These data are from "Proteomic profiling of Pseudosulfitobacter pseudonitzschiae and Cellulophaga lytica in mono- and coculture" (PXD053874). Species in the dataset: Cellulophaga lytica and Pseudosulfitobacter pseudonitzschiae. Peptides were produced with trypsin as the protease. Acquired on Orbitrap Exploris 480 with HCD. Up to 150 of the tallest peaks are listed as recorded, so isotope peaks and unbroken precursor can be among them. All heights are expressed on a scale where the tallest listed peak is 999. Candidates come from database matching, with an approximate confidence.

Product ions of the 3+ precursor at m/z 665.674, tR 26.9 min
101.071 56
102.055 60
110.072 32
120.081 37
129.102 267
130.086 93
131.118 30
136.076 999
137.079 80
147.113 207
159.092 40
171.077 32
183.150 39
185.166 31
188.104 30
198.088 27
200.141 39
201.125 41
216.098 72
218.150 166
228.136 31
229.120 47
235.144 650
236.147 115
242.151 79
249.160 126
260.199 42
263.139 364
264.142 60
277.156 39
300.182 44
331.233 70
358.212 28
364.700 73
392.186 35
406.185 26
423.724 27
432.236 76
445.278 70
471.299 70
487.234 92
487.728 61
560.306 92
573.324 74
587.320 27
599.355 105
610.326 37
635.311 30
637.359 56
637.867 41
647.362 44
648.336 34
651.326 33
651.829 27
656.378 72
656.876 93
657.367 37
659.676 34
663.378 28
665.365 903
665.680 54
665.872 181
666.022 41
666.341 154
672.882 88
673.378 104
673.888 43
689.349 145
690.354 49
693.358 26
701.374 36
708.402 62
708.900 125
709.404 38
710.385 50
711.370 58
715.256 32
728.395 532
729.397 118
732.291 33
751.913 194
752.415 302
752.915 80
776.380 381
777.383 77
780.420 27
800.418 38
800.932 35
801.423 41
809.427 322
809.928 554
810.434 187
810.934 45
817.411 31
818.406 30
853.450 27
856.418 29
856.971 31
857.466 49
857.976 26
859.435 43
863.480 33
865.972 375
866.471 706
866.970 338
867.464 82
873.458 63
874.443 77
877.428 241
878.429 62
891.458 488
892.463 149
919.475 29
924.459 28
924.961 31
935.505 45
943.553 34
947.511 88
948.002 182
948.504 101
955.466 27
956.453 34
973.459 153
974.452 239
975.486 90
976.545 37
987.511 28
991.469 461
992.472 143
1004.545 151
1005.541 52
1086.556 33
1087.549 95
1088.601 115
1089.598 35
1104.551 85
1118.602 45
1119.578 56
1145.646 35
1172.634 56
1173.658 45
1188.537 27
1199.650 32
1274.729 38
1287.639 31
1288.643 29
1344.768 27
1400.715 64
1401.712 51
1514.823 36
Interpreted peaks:
mz,ion
147.113,y1
260.199,y2
331.233,y3
445.278,y4
560.306,y5
689.349,y6
776.380,y7
877.428,y8
991.469,y9
1104.551,y10
358.212,b3
471.299,b4
599.355,b5
300.182,b5²⁺
728.395,b6
364.700,b6²⁺
891.458,b7
1004.545,b8
1118.602,b9
610.326,b10²⁺
129.102,y1-H2O
130.086,y1-NH3
859.435,y8-H2O
973.459,y9-H2O
974.452,y9-NH3
487.234,y9-H2O²⁺
487.728,y9-NH3²⁺
1086.556,y10-H2O
1087.549,y10-NH3
120.081,b2-H2O²⁺
710.385,b6-H2O
711.370,b6-NH3
873.458,b7-H2O
874.443,b7-NH3
987.511,b8-NH3
976.545,a8
659.676,precursor-H2O³⁺
188.104,internal NT-CO
198.088,internal NT-H2O
200.141,internal IN-CO
216.098,internal NT
228.136,internal IN
242.151,internal LQ
249.160,internal YI-CO
277.156,internal YI
101.071,immonium Q
102.055,immonium E
136.076,immonium Y
137.079,immonium Y iso1
690.354,y6 iso1
729.397,b6 iso1
777.383,y7 iso1
878.429,y8 iso1
892.463,b7 iso1
992.472,y9 iso1
1005.541,b8 iso1
Potential peptides:
1. KQTLQEYINTSEDNAIK	0.99
Modifications: none
Matched intensity: 43%
Bonds covered: 14 of 16
Source protein: DUF4301 domain-containing protein (Celly_1009, F0RE76)
Protein positions: 99-115
Taxon: Cellulophaga lytica